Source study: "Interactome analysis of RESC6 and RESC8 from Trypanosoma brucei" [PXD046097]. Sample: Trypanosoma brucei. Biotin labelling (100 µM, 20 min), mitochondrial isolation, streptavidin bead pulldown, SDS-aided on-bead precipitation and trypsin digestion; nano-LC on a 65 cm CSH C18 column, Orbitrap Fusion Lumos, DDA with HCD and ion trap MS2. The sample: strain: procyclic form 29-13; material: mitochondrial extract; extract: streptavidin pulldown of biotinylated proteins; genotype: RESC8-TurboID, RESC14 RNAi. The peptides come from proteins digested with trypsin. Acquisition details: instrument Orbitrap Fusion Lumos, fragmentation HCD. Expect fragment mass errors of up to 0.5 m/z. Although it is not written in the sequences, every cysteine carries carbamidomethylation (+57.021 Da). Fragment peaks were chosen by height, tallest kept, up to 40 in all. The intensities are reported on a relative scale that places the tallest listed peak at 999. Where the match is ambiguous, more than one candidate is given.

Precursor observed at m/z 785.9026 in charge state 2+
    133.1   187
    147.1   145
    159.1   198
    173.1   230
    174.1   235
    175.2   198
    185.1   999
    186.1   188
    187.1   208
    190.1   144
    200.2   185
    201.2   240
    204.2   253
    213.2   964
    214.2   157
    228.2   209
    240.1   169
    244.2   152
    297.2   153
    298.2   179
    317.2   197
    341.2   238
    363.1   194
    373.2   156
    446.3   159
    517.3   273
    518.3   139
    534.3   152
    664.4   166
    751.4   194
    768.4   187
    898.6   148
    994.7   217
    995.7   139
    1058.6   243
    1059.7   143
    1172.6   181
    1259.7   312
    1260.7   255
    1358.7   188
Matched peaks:
147.1 → y(1)
204.2 → y(2)
317.2 → y(3)
446.3 → y(4)
517.3 → y(5)
664.4 → y(6)
751.4 → y(7)
898.6 → y(8)
1058.6 → y(9)
1172.6 → y(11)
1259.7 → y(12)
1358.7 → y(13)
213.2 → b(2)
187.1 → y(2)-NH3
185.1 → a(2)
1059.7 → y(9) 13C
1260.7 → y(12) 13C
Putative peptide: VIVSGGCFSFAEIGK
Confidence: 0.99
Mods: only the fixed ones; Monoisotopic mass: 1569.7861 Da; Backbone bonds with an ion: 12 of 14; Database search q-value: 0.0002; Protein match: NAD-dependent epimerase/dehydratase domain-containing protein (Tb04.2L9.850, Q581S7); Position in protein: 374-388; Neutral mass: 1569.791 Da; Order not shown by the fragments: V1-I2